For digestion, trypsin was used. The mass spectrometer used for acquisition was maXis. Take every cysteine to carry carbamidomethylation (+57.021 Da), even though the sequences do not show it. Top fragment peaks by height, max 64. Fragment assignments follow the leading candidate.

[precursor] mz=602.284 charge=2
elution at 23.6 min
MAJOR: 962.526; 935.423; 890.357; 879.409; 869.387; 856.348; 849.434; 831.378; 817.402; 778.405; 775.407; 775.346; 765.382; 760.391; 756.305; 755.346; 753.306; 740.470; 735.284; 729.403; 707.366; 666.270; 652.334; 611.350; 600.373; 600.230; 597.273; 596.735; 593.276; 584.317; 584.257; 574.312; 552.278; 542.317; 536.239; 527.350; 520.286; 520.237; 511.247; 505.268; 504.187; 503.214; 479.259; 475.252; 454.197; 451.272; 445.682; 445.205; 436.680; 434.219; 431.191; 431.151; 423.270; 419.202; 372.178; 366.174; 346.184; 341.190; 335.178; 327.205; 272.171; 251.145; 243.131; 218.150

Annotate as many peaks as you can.
y(3)+ +MGK = 335.18 | y(6)+ +GCN = 666.27 | y(7)+ +S = 753.31 | y(8)+ +H = 890.36 | y(8)++ = 445.68 | b(4)+ = 451.27 | b(7)+ +SGC = 755.35 | b(8)+ +N = 869.39 | y(7)-H2O+ = 735.28 | y(8)-H2O++ = 436.68 | b(5)-H2O+ = 520.29 | a(4)+ = 423.27 | parent-H2O++ = 593.28

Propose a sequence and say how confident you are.
LSLHSGCNMGK
Chance of being right: 0.98